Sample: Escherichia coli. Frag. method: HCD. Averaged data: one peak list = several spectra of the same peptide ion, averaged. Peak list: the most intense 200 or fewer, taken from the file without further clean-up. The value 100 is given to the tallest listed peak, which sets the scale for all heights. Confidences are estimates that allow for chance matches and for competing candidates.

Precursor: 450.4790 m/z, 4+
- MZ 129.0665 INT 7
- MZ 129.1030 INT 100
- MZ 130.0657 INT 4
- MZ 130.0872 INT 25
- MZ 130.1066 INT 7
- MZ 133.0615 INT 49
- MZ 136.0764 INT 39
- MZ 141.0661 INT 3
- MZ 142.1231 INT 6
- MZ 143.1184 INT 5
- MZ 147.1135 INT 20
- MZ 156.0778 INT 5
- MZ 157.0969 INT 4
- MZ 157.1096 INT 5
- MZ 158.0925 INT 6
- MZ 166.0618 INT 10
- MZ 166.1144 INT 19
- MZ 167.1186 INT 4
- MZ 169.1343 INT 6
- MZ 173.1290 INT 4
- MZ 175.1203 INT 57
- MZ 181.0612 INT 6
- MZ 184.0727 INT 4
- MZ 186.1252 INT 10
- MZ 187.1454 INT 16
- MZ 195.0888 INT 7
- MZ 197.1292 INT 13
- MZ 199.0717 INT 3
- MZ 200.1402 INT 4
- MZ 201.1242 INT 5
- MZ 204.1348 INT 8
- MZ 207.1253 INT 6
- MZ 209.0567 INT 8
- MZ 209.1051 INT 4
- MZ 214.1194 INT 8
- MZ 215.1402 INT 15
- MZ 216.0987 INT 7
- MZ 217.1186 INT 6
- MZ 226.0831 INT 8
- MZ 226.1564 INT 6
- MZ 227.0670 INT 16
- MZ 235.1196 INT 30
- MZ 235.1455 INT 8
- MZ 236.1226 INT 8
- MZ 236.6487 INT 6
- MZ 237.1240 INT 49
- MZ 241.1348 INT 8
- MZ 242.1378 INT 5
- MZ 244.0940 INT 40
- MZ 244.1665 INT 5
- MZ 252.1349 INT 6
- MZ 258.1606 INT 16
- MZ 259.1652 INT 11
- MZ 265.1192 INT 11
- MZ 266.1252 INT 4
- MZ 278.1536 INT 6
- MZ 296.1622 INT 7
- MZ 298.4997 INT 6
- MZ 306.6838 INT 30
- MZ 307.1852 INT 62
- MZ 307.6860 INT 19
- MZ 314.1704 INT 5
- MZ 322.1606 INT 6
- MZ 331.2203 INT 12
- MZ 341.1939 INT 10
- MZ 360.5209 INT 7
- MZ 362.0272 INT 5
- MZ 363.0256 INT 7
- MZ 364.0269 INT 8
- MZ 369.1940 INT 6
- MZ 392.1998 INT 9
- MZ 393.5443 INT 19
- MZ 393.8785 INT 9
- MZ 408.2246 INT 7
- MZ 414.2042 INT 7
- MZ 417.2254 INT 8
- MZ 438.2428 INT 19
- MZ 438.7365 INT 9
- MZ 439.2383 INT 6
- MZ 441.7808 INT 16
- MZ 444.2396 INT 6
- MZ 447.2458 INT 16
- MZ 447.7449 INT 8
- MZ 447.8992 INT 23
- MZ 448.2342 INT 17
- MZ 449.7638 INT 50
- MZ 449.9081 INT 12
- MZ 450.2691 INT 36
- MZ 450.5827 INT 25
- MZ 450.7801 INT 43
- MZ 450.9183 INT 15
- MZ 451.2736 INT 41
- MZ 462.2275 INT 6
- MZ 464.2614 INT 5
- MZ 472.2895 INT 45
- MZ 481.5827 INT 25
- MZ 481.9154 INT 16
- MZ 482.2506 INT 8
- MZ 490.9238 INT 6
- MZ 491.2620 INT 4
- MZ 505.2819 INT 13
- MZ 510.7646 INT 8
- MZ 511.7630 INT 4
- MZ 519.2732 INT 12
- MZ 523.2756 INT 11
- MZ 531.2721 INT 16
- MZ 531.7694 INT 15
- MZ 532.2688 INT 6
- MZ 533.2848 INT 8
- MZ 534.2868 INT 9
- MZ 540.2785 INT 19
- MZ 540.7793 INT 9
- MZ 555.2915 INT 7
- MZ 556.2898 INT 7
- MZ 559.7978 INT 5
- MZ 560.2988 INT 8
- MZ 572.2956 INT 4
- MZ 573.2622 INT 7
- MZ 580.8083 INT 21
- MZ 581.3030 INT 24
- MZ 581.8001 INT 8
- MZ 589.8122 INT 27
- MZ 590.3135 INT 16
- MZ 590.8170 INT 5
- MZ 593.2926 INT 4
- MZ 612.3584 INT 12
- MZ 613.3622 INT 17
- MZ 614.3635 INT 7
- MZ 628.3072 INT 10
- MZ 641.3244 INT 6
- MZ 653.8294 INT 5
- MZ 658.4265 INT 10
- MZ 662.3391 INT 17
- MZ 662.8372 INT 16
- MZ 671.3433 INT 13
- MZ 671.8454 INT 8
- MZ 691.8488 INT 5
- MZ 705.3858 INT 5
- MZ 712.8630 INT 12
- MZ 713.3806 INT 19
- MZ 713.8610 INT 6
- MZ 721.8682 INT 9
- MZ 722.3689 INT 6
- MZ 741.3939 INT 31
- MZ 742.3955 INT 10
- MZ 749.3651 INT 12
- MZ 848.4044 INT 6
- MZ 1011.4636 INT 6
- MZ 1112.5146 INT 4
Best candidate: DQITYVADRPGHDRR
Probability: 99%
Competing matches: none in contention
PTMs: none; Elemental formula: C75H119N27O25; Calculated mass: 1797.8870 Da; Explained intensity: 33%
Assignments: 136.08 imm Y, 157.11 y1-H2O, 158.09 y1-NH3, 166.11 y2(2+), 175.12 y1, 216.10 a2, 226.08 b2-H2O, 227.07 b2-NH3, 244.09 b2, 298.50 y7(3+), 331.22 y2, 360.52 y9(3+), 369.19 y6(2+), 393.54 y10(3+), 393.88 y10(3+) 13C, 438.24 y7-H2O(2+), 438.74 y7-NH3(2+), 439.24 y7-NH3(2+) 13C, 447.25 y7(2+), 447.74 y7(2+) 13C, 447.90 y11(3+), 448.23 y11(3+) 13C, 481.58 y12(3+), 481.92 y12(3+) 13C, 482.25 y12(3+) 13C2, 519.27 y13(3+), 531.27 y9-H2O(2+), 531.77 y9-H2O(2+) 13C, 532.27 y9-H2O(2+) 13C2, 540.28 y9(2+), 540.78 y9(2+) 13C, 580.81 y10-H2O(2+), 581.30 y10-NH3(2+), 581.80 y10-NH3(2+) 13C, 589.81 y10(2+), 590.31 y10(2+) 13C, 590.82 y10(2+) 13C2, 662.34 y11-H2O(2+), 662.84 y11-H2O(2+) 13C, 671.34 y11(2+), 671.85 y11(2+) 13C, 712.86 y12-H2O(2+), 721.87 y12(2+), 722.37 y12(2+) 13C